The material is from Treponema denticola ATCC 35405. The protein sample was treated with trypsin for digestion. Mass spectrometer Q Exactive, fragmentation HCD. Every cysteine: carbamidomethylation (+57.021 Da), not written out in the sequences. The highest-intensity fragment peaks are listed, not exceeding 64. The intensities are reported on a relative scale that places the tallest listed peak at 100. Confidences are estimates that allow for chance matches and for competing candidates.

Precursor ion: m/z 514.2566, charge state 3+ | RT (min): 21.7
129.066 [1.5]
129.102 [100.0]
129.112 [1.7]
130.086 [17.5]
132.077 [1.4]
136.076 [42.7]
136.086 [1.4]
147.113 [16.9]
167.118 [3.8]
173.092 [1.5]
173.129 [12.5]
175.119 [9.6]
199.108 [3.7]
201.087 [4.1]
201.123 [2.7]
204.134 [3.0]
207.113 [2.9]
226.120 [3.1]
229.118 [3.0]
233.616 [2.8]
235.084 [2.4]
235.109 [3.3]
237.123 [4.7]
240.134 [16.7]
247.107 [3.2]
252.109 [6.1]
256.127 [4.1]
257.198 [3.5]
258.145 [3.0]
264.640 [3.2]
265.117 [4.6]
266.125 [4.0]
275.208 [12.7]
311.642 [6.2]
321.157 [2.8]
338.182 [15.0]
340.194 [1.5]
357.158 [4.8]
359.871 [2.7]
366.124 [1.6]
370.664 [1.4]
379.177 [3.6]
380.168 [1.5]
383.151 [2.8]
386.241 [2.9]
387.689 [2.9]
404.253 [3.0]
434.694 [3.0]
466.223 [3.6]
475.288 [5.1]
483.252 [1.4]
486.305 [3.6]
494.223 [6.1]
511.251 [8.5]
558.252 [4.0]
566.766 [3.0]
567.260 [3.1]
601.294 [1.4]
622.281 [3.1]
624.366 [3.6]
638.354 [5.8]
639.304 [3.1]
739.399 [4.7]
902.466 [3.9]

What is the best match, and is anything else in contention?
KMNHQYTYAEKK (0.99)

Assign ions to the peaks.
129.102 -> y1-H2O, 130.086 -> y1-NH3, 136.076 -> imm. Y, 147.113 -> y1, 256.127 -> b4(2+), 257.198 -> y2-H2O, 275.208 -> y2, 311.642 -> b5-NH3(2+), 357.158 -> b3-NH3, 380.168 -> int. NHQ, 383.151 -> int. MNH, 386.241 -> y3-H2O, 404.253 -> y3, 475.288 -> y4, 483.252 -> a4, 494.223 -> b4-NH3, 511.251 -> b4, 622.281 -> b5-NH3, 638.354 -> y5, 639.304 -> b5, 739.399 -> y6, 902.466 -> y7